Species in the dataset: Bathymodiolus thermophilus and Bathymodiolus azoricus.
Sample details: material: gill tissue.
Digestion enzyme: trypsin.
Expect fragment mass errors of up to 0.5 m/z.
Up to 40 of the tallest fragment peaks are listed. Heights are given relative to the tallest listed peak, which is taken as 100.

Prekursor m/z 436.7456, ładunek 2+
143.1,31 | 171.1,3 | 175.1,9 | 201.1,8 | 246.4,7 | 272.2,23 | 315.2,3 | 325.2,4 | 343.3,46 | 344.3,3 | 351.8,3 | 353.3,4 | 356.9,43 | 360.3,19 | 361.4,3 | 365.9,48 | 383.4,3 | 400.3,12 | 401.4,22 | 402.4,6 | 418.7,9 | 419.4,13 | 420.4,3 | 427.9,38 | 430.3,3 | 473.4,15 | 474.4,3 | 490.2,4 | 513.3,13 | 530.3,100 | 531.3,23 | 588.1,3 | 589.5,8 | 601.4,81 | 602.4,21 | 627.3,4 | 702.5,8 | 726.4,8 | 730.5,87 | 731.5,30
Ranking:
  AAEAGLNVK, firm
Explained intensity: 83%
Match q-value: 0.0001
Measured neutral mass: 871.477 Da
Stretches of unproven order: none
Annotation: 143.1 = b2, 246.4 = y2, 272.2 = b3, 315.2 = a4, 325.2 = b4-H2O, 343.3 = b4, 360.3 = y3, 361.4 = y3 isotope, 365.9 = y7++, 400.3 = b5, 401.4 = y8++, 427.9 = precursor-H2O++, 473.4 = y4, 474.4 = y4 isotope, 513.3 = b6, 530.3 = y5, 531.3 = y5 isotope, 601.4 = y6, 602.4 = y6 isotope, 627.3 = b7, 726.4 = b8, 730.5 = y7, 731.5 = y7 isotope